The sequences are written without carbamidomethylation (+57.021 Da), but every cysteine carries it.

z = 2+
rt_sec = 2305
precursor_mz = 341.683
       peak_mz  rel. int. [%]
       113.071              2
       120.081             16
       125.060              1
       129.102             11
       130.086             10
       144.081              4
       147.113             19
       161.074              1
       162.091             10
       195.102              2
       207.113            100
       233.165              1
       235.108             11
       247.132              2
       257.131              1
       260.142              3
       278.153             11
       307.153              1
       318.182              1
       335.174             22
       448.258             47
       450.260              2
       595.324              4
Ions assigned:
- 147.113: y(1)
- 278.153: y(2)
- 335.174: y(3)
- 448.258: y(4)
- 595.324: y(5)
- 235.108: b(2)
- 129.102: y(1)-H2O
- 130.086: y(1)-NH3
- 260.142: y(2)-H2O
- 207.113: a(2)
- 318.182: internal-FLG
- 120.081: imm. F
Ranking:
  SFLGMK (confident)
Modifications: none
Calculated monoisotopic mass: 681.3520 Da
Explained intensity: 90%
From protein: Hamartin (TSC1, Q92574)
Residues: 1086-1091
Protein's organism: Homo sapiens
Precursor neutral mass: 681.351 Da
Order not fixed by the main ion series: none

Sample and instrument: Biological source: Homo sapiens. Proteolysis: trypsin. Method used for fragmentation: HCD.